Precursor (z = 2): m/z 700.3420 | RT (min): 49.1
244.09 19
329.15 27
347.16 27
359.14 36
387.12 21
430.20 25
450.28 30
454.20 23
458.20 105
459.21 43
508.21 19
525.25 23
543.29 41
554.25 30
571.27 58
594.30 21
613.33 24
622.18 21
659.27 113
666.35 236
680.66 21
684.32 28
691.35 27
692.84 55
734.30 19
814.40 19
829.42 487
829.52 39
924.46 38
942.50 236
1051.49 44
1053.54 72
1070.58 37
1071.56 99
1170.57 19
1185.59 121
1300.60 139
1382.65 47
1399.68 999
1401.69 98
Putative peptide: VDDQIYSEFRK
How sure: 99%
Not ruled out: none found
Chemical formula: C62H94N16O21; Mass error: -6.1 ppm; Share of listed intensity explained: 72%; Bond coverage: 7 of 10; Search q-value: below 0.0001; Protein: Protein PBDC1 (PBDC1, Q9BVG4); Protein positions: 67-77; Species: Homo sapiens; Measured neutral mass: 1398.669 Da; Stretches of unproven order: S7-E8, F9-K11
Identified fragments: y3 at 450.28; b4 at 458.20; b5-NH3 at 554.25; b5 at 571.27; y5 at 666.35; precursor-H2O 2+ at 691.35; y6 at 829.42; y7 at 942.50; y8-NH3 at 1053.54; y8 at 1070.58; y9 at 1185.59; y10 at 1300.60; precursor at 1399.68

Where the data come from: organism=Homo sapiens. Experimental condition: material: esophageal biopsy. The enzyme used for digestion was trypsin. Data acquired on timsTOF Pro 2.